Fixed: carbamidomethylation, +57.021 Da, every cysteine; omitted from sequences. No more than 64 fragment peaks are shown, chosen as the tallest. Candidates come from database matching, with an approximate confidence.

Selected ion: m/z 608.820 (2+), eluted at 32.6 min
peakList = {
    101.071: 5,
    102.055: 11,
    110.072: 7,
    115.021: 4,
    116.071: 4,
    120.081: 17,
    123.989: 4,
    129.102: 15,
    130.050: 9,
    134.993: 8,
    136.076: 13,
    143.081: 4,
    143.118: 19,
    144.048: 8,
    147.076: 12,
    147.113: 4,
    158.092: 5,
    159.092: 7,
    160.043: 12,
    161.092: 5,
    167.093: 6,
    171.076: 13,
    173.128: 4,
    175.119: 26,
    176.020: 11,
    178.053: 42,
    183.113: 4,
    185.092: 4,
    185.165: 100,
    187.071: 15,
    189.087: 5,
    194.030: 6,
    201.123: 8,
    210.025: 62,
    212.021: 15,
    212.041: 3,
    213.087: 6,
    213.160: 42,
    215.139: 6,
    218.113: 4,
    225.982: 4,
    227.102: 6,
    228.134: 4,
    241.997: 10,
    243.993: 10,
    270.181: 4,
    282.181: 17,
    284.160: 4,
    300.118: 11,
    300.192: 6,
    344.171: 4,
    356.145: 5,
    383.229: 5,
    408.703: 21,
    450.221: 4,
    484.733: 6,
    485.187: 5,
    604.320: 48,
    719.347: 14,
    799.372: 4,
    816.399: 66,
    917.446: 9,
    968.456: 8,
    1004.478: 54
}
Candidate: VLSTPDGSVWR
Posterior probability: 99%
Lower-ranked matches: none
Elemental formula: C54H85N15O17 | Calculated mass: 1215.6248 Da | Intensity explained: 54% | Backbone bonds with an ion: 6 of 10 | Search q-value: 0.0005
Interpreted peaks:
185.17: a2
816.40: y7
1004.48: y9
604.32: y5
213.16: b2
175.12: y1
408.70: y7^2
282.18: b3-H2O
719.35: y6
171.08: internal-ST-H2O
917.45: y8
201.12: internal-LS
159.09: imm W
213.09: internal-PD
300.19: b3
189.09: internal-ST
158.09: y1-NH3
161.09: internal-ST-CO
383.23: b4-H2O
344.17: y2-NH3
173.13: internal-LS-CO
450.22: y8-H2O^2
183.11: internal-LS-H2O
185.09: internal-PD-CO
799.37: y7-NH3

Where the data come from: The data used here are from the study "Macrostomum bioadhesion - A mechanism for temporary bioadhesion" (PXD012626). This one is from Macrostomum lignano. Sample conditions: strain: DV1; material: adhesive footprints. Digestion: trypsin. Measured on Q Exactive (HCD).